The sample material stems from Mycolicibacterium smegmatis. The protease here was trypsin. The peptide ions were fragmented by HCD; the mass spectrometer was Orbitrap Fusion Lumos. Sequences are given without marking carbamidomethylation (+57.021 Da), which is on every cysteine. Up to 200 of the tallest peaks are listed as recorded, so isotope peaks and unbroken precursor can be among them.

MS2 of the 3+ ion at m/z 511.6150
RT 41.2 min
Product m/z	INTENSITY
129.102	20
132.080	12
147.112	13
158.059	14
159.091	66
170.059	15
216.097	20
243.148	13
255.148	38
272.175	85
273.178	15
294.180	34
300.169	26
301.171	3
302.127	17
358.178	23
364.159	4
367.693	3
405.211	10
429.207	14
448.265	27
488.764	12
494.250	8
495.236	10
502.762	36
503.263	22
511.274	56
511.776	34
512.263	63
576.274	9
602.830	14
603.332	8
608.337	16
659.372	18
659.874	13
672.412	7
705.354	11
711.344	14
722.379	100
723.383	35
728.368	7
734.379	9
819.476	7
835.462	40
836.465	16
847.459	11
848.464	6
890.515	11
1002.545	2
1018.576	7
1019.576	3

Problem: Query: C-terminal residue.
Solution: Lysine (K)

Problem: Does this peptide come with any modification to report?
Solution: None to report.

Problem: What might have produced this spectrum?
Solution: SQLWQAFQIQRK (confidence 99%)

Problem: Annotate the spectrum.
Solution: 147.11 y1 +K | 672.41 y5 | 819.48 y6 +F | 890.52 y7 +A | 1018.58 y8 +Q | 602.83 y9 2+ +W | 659.37 y10 2+ +L | 216.10 b2 +SQ | 129.10 y1-H2O | 159.09 imm. W | 603.33 y9 2+ iso1 | 659.87 y10 2+ iso1 | 1019.58 y8 iso1

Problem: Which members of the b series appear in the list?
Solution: b2.

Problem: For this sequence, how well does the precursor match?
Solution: The error is -1.8 ppm, given a calculated m/z of 511.6159.